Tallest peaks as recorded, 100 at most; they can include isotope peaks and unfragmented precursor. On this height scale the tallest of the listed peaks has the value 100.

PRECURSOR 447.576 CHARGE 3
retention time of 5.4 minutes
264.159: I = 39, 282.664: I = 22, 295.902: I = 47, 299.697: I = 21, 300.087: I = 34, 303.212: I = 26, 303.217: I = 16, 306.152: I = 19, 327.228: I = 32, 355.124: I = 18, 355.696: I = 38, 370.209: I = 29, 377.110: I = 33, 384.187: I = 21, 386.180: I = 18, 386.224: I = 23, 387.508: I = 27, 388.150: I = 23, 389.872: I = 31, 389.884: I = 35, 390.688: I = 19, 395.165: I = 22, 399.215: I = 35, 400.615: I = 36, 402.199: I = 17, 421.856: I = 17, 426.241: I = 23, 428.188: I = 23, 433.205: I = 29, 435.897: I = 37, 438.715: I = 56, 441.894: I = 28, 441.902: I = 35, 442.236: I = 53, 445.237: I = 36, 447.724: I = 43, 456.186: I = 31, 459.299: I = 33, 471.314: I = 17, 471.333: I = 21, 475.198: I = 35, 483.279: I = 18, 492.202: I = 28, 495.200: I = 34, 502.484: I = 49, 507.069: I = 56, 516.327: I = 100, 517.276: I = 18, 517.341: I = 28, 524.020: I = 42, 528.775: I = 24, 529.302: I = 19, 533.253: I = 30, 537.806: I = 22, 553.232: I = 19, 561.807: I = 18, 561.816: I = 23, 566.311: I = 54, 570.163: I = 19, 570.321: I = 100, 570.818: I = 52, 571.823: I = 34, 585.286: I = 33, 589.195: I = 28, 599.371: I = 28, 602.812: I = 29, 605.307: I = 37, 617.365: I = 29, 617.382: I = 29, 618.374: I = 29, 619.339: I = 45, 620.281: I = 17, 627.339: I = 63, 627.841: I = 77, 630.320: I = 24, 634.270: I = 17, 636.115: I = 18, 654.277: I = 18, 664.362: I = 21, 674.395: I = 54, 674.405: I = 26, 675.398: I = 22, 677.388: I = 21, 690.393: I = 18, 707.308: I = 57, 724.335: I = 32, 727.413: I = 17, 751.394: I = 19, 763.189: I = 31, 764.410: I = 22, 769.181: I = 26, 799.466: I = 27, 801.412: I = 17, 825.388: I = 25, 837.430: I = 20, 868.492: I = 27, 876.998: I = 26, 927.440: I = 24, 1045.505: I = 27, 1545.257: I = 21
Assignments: 303.212 y2 +KR, 459.299 y4 +GV, 516.327 y5 +G, 617.365 y6 +T, 674.395 y7 +G, 386.224 y8²⁺ +P, 868.492 y9 +P, 570.321 y11²⁺ +DR, 627.339 y12²⁺ +N, 724.335 b7, 825.388 b8 +T, 599.371 y6-H2O, 426.241 y9-NH3²⁺, 561.807 y11-NH3²⁺, 300.087 b3-NH3, 456.186 b4-NH3, 553.232 b5-NH3, 707.308 b7-NH3, 441.894 prec-NH3³⁺, 386.180 int(NDR), 570.818 y11²⁺ isotope, 627.841 y12²⁺ isotope, 675.398 y7 isotope
Candidate sequences:
- SNDRPPGTGGVKR - 99%
Backbone bonds with an ion: 9 of 12
Protein match: Adenylosuccinate synthetase isozyme 1 (Adss1, P28650)
Taxon: Mus musculus
Order taken from the database: D3-R4, G10-V11, K12-R13

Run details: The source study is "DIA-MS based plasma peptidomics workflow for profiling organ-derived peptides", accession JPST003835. The sample was prepared from Mus musculus. Sample conditions: material: muscle; extract: endogenous peptide extract. These are peptides measured without any protease digest. The mass spectrometer used for acquisition was timsTOF HT.